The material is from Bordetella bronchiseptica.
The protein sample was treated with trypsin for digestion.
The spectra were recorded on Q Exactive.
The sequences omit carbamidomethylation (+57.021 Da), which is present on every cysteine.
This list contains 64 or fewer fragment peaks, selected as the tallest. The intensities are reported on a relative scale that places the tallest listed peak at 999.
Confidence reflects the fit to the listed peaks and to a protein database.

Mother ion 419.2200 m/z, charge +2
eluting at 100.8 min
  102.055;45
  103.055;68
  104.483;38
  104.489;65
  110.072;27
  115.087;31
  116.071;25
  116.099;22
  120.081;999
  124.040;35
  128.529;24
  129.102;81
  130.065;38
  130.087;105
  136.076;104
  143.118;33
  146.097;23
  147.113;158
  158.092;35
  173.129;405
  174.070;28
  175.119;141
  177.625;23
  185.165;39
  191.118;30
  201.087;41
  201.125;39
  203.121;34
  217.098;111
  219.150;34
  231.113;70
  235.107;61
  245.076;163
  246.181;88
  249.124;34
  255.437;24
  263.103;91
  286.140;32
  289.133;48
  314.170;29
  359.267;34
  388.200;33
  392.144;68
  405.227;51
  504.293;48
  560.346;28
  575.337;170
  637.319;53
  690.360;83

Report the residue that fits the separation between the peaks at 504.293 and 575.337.
Difference 71.044, in line with alanine (A) (residue mass 71.037).

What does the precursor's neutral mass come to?
836.425 Da, calculated as (m/z − 1.00728) × 2.

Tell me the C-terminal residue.
The residue is arginine (R).

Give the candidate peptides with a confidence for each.
  FDAVVMR, probability 99%

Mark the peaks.
- 120.081: imm F
- 158.092: y1-17
- 175.119: y1
- 235.107: a2
- 263.103: b2
- 286.140: int(DAV)
- 289.133: y2-17
- 388.200: y3-17
- 405.227: y3
- 504.293: y4
- 575.337: y5
- 690.360: y6

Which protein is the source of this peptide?
Glutathione synthetase (gshB, Q7WKF5), residues 84 to 90.

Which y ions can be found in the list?
y1, y3, y4, y5 and y6.

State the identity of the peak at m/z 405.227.
m/z 405.227 is assigned as y3, that is, the last 3 residues (VMR), charge 1+.